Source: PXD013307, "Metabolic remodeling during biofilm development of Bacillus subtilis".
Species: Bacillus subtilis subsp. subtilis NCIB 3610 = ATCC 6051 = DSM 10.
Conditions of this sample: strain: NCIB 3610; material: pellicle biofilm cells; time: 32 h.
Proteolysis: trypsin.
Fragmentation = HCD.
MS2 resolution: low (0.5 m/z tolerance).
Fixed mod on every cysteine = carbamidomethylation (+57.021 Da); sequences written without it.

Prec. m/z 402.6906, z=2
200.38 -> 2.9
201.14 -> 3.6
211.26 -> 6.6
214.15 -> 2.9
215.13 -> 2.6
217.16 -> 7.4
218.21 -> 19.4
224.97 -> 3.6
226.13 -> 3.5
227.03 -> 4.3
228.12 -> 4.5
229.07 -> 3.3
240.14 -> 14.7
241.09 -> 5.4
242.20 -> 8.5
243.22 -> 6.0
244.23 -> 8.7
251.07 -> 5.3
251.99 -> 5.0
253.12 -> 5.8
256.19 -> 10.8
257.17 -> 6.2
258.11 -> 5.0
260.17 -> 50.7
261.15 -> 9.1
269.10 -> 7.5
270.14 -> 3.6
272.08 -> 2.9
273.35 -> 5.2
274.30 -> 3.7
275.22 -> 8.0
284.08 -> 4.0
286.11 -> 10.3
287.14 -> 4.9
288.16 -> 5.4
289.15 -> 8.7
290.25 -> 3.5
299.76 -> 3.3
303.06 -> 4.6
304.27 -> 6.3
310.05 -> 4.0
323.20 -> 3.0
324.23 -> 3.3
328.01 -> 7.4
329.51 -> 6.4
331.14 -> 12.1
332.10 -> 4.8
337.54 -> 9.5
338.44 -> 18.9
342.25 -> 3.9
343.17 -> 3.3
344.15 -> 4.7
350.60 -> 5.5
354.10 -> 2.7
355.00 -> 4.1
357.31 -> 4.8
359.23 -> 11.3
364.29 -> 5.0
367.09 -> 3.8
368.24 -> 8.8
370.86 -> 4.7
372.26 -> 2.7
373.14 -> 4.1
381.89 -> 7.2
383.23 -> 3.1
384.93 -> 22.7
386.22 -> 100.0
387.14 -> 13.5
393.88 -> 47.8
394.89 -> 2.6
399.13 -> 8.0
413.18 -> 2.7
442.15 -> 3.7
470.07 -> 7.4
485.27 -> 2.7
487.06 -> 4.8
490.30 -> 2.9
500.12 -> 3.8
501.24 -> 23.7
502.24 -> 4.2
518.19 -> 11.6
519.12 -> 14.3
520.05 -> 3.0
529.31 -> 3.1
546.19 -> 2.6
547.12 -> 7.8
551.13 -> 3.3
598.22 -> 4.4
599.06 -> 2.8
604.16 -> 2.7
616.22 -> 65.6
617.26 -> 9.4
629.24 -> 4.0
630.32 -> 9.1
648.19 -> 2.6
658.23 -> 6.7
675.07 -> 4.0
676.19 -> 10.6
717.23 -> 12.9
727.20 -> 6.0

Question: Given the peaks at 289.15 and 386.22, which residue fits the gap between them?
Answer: Measured gap 97.07 versus residue mass 97.05: a match to proline (P).

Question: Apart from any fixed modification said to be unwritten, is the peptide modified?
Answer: Nope.

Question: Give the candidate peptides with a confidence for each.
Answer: STDDPAAK - 0.99

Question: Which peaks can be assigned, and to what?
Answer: [(218.21, "y2"), (289.15, "y3"), (386.22, "y4"), (501.24, "y5"), (616.22, "y6"), (717.23, "y7"), (359.23, "y7++"), (658.23, "b7"), (368.24, "y4-H2O"), (598.22, "y6-H2O"), (286.11, "b3-H2O"), (393.88, "p-H2O++"), (387.14, "y4 iso1"), (502.24, "y5 iso1"), (617.26, "y6 iso1")]

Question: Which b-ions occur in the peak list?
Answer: b7.

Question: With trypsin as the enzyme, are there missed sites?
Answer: No missed sites.

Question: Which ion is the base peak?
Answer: The signal at m/z 386.22 is annotated y4: the last 4 residues (PAAK), charge 1+.